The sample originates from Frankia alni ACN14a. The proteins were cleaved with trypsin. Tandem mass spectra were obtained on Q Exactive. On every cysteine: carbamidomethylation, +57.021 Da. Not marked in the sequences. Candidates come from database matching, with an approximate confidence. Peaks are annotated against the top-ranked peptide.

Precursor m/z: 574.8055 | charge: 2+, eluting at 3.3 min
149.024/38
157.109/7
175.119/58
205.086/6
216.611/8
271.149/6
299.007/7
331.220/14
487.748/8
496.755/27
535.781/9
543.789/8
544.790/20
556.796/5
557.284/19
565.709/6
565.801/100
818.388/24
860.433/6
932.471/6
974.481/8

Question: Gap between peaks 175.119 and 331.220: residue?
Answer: The gap amounts to 156.101; the matching residue is arginine (R) at residue mass 156.101.

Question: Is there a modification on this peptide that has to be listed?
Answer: No, nothing to report.

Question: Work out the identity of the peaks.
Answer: y1 (175.119), y2 (331.220), y8++ (496.755), b2 (271.149), b7 (818.388), b8 (974.481), b8++ (487.748), y1-H2O (157.109), y7-H2O (860.433), p-H2O++ (565.801)

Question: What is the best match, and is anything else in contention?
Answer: RNPHPTDRR 0.95

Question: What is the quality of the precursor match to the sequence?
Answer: The error is +0.5 ppm relative to the theoretical m/z of 574.8052.

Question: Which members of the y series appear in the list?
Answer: y1, y2 and y8.

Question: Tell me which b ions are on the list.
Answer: b2, b7 and b8.

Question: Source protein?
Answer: MarR-family transcriptional regulator (FRAAL5864, Q0RDH3), residues 107 to 115.